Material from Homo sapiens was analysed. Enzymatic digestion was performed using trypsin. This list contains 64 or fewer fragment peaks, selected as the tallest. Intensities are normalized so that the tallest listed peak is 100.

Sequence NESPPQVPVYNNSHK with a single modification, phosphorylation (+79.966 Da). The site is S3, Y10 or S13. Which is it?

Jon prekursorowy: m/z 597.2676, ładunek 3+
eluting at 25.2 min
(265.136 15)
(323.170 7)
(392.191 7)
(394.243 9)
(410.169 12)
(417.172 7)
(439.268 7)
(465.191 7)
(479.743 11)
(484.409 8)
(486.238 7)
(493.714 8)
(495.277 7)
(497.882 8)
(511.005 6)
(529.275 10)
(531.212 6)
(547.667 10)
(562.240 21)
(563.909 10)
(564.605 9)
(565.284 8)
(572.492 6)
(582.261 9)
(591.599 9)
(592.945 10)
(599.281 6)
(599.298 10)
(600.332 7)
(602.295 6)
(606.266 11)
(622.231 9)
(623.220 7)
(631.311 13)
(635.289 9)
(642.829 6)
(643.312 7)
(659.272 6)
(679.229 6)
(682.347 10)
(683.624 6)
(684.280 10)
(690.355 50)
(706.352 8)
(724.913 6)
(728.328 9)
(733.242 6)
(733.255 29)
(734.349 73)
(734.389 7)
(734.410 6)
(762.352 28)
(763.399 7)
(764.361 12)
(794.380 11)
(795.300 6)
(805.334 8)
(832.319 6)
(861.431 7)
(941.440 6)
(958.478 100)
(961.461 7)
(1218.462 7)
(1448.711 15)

ion(s): y12^2 at 690.355, b6 at 733.255 and y8 at 958.478 | fits: S3 | does not fit: Y10. Agreement with y12^2 at 690.355, b6 at 733.255 and y8 at 958.478 is found for S3 but not for S13. The answer is S3, corresponding to NES[+79.9663]PPQVPVYNNSHK.

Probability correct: 99%
Ion assignments: 323.170 = internal-PPQ; 410.169 = b4-H3PO4; 479.743 = y8^2; 529.275 = y9^2; 564.605 = p-H3PO4^3; 582.261 = y5-NH3; 591.599 = p-NH3^3; 599.298 = y5; 635.289 = b6-H3PO4; 690.355 = y12^2; 733.255 = b6; 734.349 = b7-H3PO4; 762.352 = y6; 832.319 = b7; 861.431 = y7; 941.440 = y8-NH3; 958.478 = y8; 1448.711 = y13-H3PO4